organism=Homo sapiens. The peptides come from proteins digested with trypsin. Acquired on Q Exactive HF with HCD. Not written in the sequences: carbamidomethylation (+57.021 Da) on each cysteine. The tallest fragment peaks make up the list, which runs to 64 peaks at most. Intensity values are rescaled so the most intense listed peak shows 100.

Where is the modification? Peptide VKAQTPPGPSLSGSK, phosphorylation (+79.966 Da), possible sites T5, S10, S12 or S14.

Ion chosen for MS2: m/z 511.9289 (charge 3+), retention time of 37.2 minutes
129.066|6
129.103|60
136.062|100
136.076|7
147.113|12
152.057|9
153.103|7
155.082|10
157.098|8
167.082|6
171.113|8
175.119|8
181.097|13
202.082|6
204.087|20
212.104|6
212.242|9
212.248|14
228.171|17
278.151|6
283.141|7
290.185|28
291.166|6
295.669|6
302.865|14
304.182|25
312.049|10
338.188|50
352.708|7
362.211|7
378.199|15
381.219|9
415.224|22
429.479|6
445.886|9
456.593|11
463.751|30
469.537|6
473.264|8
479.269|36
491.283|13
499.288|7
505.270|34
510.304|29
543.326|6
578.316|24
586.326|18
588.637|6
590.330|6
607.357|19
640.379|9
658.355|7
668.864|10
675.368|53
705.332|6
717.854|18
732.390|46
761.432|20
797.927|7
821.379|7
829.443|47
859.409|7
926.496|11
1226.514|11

The position is T5, as in VKAQT[Phospho]PPGPSLSGSK. With the modification on T5 there is a fit to y7++ at 338.188, y7 at 675.368 and y9 at 829.443; with it on S10 there is not. Fits T5, not S12: y7++ at 338.188, y7 at 675.368 and y9 at 829.443. y7++ at 338.188, y7 at 675.368 and y9 at 829.443: consistent with T5, not with S14.

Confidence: 99%
Labelled peaks: y1-H2O at 129.103, y1 at 147.113, int(PG) at 155.082, b2 at 228.171, y3 at 291.166, b6-H3PO4++ at 304.182, y7++ at 338.188, b7-H3PO4++ at 352.708, y4 at 378.199, b8-H3PO4++ at 381.219, y9++ at 415.224, y10++ at 463.751, p-H3PO4+++ at 479.269, y5 at 491.283, y11-H3PO4++ at 505.270, b5-H3PO4 at 510.304, y6 at 578.316, b6-H3PO4 at 607.357, y14-H3PO4++ at 668.864, y7 at 675.368, b6 at 705.332, y14++ at 717.854, y8 at 732.390, b8-H3PO4 at 761.432, y9 at 829.443, b8 at 859.409, y10 at 926.496